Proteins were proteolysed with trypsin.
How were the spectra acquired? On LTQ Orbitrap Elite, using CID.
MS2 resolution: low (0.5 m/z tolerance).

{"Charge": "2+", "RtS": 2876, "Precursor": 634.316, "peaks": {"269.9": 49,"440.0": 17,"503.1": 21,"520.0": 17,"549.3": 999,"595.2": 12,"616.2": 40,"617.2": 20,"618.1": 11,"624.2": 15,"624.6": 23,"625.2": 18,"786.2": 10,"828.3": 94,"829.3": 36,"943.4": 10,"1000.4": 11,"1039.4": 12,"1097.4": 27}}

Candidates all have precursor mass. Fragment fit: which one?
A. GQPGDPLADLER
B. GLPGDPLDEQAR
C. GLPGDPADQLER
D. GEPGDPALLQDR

GLPGDPLDEQAR, candidate B. Matched fragment ions of the b and y series: 0 for A, 8 for B, 6 for C and 1 for D.

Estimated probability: 99%
Peak labels: y10++ 549.3, y7+ 828.3, y7+ M+1 829.3, y10+ 1097.4, y4+ 503.1